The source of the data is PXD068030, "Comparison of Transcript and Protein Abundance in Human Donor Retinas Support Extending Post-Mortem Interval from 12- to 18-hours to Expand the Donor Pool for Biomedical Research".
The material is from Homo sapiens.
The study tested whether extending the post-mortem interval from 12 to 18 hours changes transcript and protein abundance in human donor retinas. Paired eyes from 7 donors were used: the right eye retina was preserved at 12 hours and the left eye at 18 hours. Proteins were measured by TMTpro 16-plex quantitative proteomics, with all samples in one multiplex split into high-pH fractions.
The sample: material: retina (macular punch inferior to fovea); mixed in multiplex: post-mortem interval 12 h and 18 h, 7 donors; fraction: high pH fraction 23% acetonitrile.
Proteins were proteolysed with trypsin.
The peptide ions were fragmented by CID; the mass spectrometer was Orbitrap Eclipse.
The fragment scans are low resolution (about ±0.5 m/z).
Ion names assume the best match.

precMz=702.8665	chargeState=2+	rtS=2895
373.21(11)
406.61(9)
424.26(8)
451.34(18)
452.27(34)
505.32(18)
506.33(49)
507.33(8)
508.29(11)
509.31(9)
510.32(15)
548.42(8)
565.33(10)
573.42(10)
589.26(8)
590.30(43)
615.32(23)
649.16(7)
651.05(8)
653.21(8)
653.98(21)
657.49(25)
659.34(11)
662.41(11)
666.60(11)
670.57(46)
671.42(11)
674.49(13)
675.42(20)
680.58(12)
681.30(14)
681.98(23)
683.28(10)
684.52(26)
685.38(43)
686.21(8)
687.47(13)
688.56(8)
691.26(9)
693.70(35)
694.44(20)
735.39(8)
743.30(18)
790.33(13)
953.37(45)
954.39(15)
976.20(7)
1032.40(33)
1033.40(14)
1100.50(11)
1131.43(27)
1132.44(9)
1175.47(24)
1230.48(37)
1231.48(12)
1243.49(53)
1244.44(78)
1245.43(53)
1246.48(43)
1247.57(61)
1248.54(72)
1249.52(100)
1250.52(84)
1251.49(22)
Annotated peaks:
373.21  y3
790.33  y6
953.37  y7
452.27  b1
615.32  b2
743.30  b3
1032.40  b5
1131.43  b6
1230.48  b7
424.26  a1
693.70  p-18^2
954.39  y7 iso1
1033.40  b5 iso1
1132.44  b6 iso1
1231.48  b7 iso1
Proposed sequence: (tmtpro)-FYQC(cam)EVVR, 0.99
Mods: a TMTpro tag on the N-terminus and carbamidomethylation on C4; Formula: C57[13C]7H98N14[15N]2O17S; Mass error: -0.5 ppm; Observed mass: 1403.718 Da